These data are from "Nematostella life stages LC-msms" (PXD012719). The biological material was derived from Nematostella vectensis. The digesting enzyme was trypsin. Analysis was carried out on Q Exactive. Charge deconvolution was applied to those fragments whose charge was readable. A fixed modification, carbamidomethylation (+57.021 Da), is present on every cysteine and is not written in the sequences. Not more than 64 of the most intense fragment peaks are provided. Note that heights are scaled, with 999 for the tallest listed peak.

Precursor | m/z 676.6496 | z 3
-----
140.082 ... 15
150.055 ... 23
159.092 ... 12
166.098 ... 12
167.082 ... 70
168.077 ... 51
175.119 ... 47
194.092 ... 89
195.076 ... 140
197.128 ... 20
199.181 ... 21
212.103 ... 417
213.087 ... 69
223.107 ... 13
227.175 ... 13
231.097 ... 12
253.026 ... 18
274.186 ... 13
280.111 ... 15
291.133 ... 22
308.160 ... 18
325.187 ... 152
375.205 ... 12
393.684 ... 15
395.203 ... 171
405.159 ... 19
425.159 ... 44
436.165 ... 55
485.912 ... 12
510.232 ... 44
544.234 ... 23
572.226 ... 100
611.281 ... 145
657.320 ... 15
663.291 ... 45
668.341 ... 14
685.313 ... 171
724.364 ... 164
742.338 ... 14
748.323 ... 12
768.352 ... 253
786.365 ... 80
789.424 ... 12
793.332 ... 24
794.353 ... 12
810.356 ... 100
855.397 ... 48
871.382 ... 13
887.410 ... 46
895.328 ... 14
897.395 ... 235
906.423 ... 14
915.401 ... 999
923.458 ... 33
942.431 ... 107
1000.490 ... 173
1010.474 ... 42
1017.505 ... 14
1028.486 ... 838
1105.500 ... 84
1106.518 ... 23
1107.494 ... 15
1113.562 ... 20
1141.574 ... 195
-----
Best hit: CFQLNFIYSMLTDGYR
Confidence in the match: 99%
Modifications: only the fixed ones
Theoretical neutral mass: 2026.9281 Da
Matched intensity: 19%
Backbone bonds with an ion: 11 of 15
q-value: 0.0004
Measured neutral mass: 2026.927 Da
Fragment annotation: 175.119 = y1, 280.111 = a2, 395.203 = y3, 436.165 = b3, 510.232 = y4, 611.281 = y5, 663.291 = b5, 724.364 = y6, 793.332 = b6-NH3, 810.356 = b6, 855.397 = y7, 906.423 = b7-NH3, 942.431 = y8, 1105.500 = y9